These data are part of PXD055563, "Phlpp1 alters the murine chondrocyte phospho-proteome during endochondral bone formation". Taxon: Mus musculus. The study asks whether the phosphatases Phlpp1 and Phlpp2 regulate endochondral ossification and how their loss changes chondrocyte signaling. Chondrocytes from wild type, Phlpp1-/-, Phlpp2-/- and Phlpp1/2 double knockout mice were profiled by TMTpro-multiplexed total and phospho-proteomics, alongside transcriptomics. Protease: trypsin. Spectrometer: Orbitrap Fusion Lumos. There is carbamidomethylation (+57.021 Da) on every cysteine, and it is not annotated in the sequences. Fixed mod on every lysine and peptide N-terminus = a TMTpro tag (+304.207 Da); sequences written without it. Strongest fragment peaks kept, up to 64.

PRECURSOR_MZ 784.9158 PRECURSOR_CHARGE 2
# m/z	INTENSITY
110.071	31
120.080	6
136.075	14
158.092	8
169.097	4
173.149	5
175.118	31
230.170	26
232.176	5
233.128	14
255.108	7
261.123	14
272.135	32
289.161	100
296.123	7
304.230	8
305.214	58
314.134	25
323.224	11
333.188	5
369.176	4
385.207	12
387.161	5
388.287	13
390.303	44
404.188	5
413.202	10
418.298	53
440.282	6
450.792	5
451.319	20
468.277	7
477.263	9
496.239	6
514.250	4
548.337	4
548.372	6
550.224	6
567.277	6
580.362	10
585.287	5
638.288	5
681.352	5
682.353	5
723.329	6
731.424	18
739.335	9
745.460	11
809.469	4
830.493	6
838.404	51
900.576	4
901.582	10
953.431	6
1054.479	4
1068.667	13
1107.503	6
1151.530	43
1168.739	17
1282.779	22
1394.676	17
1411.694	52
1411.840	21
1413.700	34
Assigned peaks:
- 136.075: imm. Y
- 158.092: y1-NH3
- 175.118: y1
- 272.135: y2-NH3
- 289.161: y2
- 296.123: int PTD-H2O
- 305.214: cleaved tag
- 314.134: int PTD
- 387.161: y3-NH3
- 390.303: a1
- 404.188: y3
- 413.202: int PTDV
- 418.298: b1
- 514.250: int PTDVT
- 550.224: y4-NH3
- 585.287: int PTDVTA
- 638.288: y5
- 731.424: b4
- 739.335: y6
- 830.493: b5
- 838.404: y7
- 953.431: y8
- 1054.479: y9
- 1151.530: y10
Candidate: LPTDVTAYDNR
ID confidence: confident
Alternatives: nothing close
Mods: only the fixed ones
Formula: C62[13C]7H110N16[15N]2O23
Monoisotopic mass: 1567.8167 Da
Explained intensity: 54%
Cleavages seen: 9 of 10
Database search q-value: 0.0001
Species: Mus musculus
Neutral mass: 1567.817 Da
Order not fixed by the main ion series: A7-Y8